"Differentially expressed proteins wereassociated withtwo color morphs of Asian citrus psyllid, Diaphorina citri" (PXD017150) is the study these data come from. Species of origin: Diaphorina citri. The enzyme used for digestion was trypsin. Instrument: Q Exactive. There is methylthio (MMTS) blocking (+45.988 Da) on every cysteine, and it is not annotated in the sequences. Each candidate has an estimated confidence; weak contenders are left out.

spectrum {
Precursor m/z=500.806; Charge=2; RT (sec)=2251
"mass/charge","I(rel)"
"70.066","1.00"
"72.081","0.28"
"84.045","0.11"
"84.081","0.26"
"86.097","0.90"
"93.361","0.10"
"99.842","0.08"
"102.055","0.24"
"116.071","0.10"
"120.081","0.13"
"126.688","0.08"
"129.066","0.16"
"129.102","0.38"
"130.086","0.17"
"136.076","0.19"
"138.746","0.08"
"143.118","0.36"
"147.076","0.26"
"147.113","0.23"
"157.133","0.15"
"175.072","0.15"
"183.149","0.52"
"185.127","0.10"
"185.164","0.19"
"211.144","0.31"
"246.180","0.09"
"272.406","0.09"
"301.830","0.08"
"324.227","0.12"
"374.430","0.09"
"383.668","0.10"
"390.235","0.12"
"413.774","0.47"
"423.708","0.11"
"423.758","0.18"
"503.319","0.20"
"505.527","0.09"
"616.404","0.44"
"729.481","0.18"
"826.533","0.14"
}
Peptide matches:
- SSPLLLGSVK 99%
Modifications: none | Molecular formula: C45H81N11O14 | Monoisotopic mass: 999.5964 Da | Explained intensity: 69% | Measured neutral mass: 999.597 Da | Order taken from the database: G7-S8
Interpreted peaks: {"70.066": "imm. P", "72.081": "imm. V", "84.081": "imm. K-NH3", "86.097": "imm. L/I", "129.102": "y1-H2O+", "130.086": "y1-NH3+", "147.076": "a2+", "147.113": "y1+", "175.072": "b2+", "183.149": "int(PL-CO)", "211.144": "int(PL)", "246.180": "y2+", "324.227": "int(PLL)", "390.235": "y4+", "413.774": "y8++", "503.319": "y5+", "616.404": "y6+", "729.481": "y7+", "826.533": "y8+"}